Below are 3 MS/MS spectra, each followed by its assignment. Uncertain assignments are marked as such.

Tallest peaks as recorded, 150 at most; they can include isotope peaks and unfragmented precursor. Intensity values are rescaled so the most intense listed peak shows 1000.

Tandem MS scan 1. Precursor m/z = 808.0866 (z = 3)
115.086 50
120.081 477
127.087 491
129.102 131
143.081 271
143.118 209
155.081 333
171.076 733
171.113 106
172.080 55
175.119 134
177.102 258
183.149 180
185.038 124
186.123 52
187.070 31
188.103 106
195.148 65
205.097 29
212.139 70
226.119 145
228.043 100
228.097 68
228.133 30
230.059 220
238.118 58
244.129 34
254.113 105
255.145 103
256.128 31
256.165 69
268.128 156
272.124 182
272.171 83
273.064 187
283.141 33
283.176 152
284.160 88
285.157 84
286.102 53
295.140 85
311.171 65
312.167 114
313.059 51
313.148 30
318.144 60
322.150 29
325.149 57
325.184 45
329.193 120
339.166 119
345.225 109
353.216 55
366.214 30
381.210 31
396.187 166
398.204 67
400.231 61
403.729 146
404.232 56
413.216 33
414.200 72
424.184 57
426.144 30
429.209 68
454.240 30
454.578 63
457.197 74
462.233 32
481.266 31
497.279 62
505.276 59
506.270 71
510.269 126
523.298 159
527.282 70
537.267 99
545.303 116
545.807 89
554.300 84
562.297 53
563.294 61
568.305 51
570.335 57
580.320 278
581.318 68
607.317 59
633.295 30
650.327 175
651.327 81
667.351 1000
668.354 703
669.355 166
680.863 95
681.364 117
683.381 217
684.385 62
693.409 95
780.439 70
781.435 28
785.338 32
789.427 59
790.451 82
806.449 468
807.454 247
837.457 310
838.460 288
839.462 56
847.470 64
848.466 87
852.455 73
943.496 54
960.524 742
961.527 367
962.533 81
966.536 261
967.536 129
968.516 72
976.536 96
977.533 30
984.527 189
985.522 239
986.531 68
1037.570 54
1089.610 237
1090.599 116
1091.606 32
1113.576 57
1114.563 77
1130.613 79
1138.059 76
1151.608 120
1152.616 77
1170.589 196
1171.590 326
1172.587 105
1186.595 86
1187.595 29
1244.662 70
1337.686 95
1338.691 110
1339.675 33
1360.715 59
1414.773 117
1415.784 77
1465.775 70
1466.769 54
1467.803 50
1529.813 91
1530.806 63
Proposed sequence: GPPGSAGAP(+15.99)GKDGLNGLP(+15.99)GPIGPPGPR [long shot]; else GPP(+15.99)GSAGAPGKDGLNGLP(+15.99)GPIGPPGPR [long shot]; else GPPGSAGAP(+15.99)GKDGLNGLPGP(+15.99)IGPPGPR [long shot]; else GPP(+15.99)GSAGAPGKDGLNGLPGP(+15.99)IGPPGPR [long shot]
Positional isomers that this scan does not fully resolve.
Labelled peaks (best match): y1+ (175.119); y2+ (272.171); y3+ (329.193); y5+ (523.298); y6+ (580.320); y7+ (693.409); y8+ (790.451); y9+ (847.470); y10+ (960.524); y12+ (1130.613); y13+ (1244.662); y15+ (1414.773); y16+ (1529.813); b2+ (155.081); b5+ (396.187); y2-NH3+ (255.145); y3-NH3+ (312.167); y5-NH3+ (506.270); y6-NH3+ (563.294); y10-NH3+ (943.496); a2+ (127.087); int. P(+15.99)GP (268.128); int. GLP(+15.99) (284.160); int. GLN (285.157); int. PGSA (313.148); int. GPIG (325.184); int. PPGS (339.166); int. LP(+15.99)GP (381.210); int. NGLP(+15.99) (398.204); int. P(+15.99)GKD (414.200); y6+ isotope (581.318); y10+ isotope (961.527); y10+ 2nd isotope (962.533); y15+ isotope (1415.784); y16+ isotope (1530.806)

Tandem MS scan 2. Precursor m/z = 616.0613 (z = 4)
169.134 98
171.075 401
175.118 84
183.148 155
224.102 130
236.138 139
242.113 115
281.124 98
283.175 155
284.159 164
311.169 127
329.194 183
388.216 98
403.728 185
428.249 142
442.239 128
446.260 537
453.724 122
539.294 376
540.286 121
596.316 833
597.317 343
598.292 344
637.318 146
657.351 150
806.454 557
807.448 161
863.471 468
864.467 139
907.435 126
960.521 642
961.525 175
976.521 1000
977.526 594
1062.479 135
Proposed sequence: GPVGPSGPP(+15.99)GKDGTSGHPGPIGPP(+15.99)GPR [long shot]; else GPVGPSGPPGKDGTSGHP(+15.99)GPIGPP(+15.99)GPR [long shot]
Positional isomers that this scan does not fully resolve.
Labelled peaks (best match): y1+ (175.118); y3+ (329.194); y4+ (442.239); y5+ (539.294); y6+ (596.316); y8+ (806.454); y8++ (403.728); y9+ (863.471); y10+ (960.521); y20+++ (637.318); b4+ (311.169); b3-H2O+ (236.138); a4+ (283.175); int. P(+15.99)G (171.075); int. GPS-H2O (224.102); int. GPS (242.113); y6+ isotope (597.317); y9+ isotope (864.467); y10+ isotope (961.525)

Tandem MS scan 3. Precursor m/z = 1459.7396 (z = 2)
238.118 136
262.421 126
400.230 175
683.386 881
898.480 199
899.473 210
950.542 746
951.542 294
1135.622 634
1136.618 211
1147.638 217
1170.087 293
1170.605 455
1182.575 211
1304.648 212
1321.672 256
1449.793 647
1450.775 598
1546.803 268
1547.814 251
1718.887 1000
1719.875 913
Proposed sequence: GPTGPIGPP(+15.99)GPAGQPGDKGEGGAPGLP(+15.99)GIAGPR [long shot]
Labelled peaks: y4+ (400.230); y7+ (683.386); y10+ (950.542); y13+ (1135.622); y15+ (1321.672); y16+ (1449.793); y19+ (1718.887); y26++ (1170.087); y15-NH3+ (1304.648); y17-H2O+ (1546.803); b3-H2O+ (238.118); b14-H2O+ (1182.575); y10+ isotope (951.542); y13+ isotope (1136.618); y17-H2O+ isotope (1547.814)

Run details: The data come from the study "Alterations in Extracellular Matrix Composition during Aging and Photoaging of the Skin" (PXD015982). Source species: Homo sapiens. Cryo-milled skin was extracted step-wise into a cellular fraction (NaCl/CHAPS), a soluble ECM fraction (chaotrope) and an insoluble ECM fraction (CNBr digest). Each fraction was digested by FASP with trypsin and analysed by nanoLC C18 120-min gradient on an LTQ Orbitrap Velos with top-20 CID. The sample: material: skin, inner arm (sun-protected); extract: insoluble ECM fraction (CNBr digest). The digestion used trypsin. Measurements were performed with LTQ Orbitrap Velos as the instrument.